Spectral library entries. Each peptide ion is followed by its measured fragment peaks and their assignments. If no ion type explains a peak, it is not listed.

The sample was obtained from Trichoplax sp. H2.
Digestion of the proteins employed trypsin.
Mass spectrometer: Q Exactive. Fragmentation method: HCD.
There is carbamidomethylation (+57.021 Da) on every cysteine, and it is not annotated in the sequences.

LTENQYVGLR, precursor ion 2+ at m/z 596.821
84.045|151 Imm-E-H2O
86.097|999 Imm-L/I
87.056|18 Imm-N
101.071|73 Imm-Q
102.055|99 Imm-E
136.076|238 Imm-Y
158.092|40 y(1)-NH3
175.119|305 y(1)
187.144|280 a(2)
197.128|201 b(2)-H2O
203.102|69 internal TE-CO
213.087|16 internal TE-H2O
215.139|205 b(2)
231.097|73 internal TE
243.109|22 internal NQ
326.172|31 b(3)-H2O
345.224|332 y(3)
425.234|21 y(7)²⁺
444.292|174 y(4)
607.358|196 y(5)
718.395|19 y(6)-NH3
735.415|114 y(6)
832.432|24 y(7)-NH3
849.455|191 y(7)
961.475|21 y(8)-NH3
978.498|193 y(8)
ID confidence: 99%

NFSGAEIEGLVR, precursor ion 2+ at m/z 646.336
102.055|144 Imm-E
120.081|809 Imm-F
158.092|60 y(1)-NH3
175.119|599 y(1)
234.123|999 a(2)
245.094|120 b(2)-NH3
262.118|349 b(2)
274.188|43 y(2)
444.293|175 y(4)
573.337|73 y(5)
686.416|113 y(6)
815.458|157 y(7)
886.496|55 y(8)
943.518|245 y(9)
1030.552|509 y(10)
ID confidence: 99%

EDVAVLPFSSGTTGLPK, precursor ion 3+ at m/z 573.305
120.081|999 Imm-F
129.102|308 y(1)-H2O
143.118|109 internal VA-CO
147.112|95 y(1)
171.113|115 internal VA
183.148|66 internal LP-CO
185.164|112 internal VL-CO
211.144|72 internal LP
213.160|55 internal VL
217.133|339 internal PF-CO
227.067|63 b(2)-H2O
244.164|552 y(2)
245.075|115 b(2)
245.129|139 internal PF
270.181|80 internal VAV
326.131|242 b(3)-H2O
397.172|152 b(4)-H2O
415.183|115 b(4)
496.238|95 b(5)-H2O
514.253|103 b(5)
537.785|68 y(11)-NH3²⁺
616.370|99 y(6)
673.385|82 y(7)
760.423|96 y(8)
847.447|258 y(9)
1091.576|84 y(11)
ID confidence: 99%

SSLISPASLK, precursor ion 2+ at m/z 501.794
70.066|286 Imm-P
84.081|90 Imm-K-NH3
86.097|999 Imm-L/I
129.102|155 y(1)-H2O
130.086|29 y(1)-NH3
141.102|13 internal PA-CO
147.076|52 a(2)
147.112|85 y(1)
157.060|13 b(2)-H2O
159.077|11 internal AS
169.096|12 internal PA
173.128|63 internal SL-CO
175.071|53 b(2)
199.180|94 internal LI-CO
201.124|92 internal SL
227.175|27 internal LI
256.129|11 internal SPA
260.196|15 y(2)
270.145|167 b(3)-H2O
288.156|51 b(3)
347.229|25 y(3)
515.317|62 y(5)
584.336|13 y(6)-H2O
602.350|190 y(6)
715.435|92 y(7)
828.514|16 y(8)
ID confidence: 99%

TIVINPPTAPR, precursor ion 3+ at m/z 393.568
70.066|736 Imm-P
72.081|331 Imm-V
74.061|57 a(1)
86.097|999 Imm-L/I
87.056|64 Imm-N
141.102|43 internal AP-CO
169.097|47 internal AP
171.113|22 internal PT-CO
175.119|84 y(1)
185.165|226 internal IV-CO
187.144|540 a(2)
199.108|14 internal PT
200.139|684 internal IN-CO
213.159|90 internal IV
215.138|143 b(2)
228.134|166 internal IN
255.145|17 y(2)-NH3
271.157|43 y(5)²⁺
272.171|15 y(2)
310.679|42 y(6)-H2O²⁺
314.207|65 b(3)
319.684|144 y(6)²⁺
327.204|17 internal VIN
444.255|69 y(4)
541.310|90 y(5)
ID confidence: 99%

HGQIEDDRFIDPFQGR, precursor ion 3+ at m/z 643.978
101.071|53 Imm-Q
102.055|49 Imm-E
110.072|999 Imm-H
112.087|19 Imm-R-NH3
120.081|191 Imm-F
158.092|20 y(1)-NH3
167.093|66 a(2)
175.119|96 y(1)
186.087|42 internal GQ
195.087|315 b(2)
201.123|19 internal ID-CO
229.118|15 internal ID
232.140|19 y(2)
242.150|14 internal QI
302.664|11 y(5)²⁺
305.136|54 b(3)-H2O
306.118|19 b(3)-NH3
323.147|78 b(3)
373.188|17 internal PFQ
408.233|18 a(4)
436.231|41 b(4)
476.214|11 b(8)²⁺
532.288|40 internal DRFI
568.303|53 y(9)²⁺
587.293|36 y(5)-NH3
604.320|606 y(5)
625.817|146 y(10)²⁺
663.806|85 b(11)²⁺
680.297|63 b(6)
747.854|13 y(12)²⁺
804.390|51 y(13)²⁺
859.919|13 y(14)-NH3²⁺
868.427|58 y(14)²⁺
896.933|203 y(15)²⁺
979.502|13 y(8)
ID confidence: 99%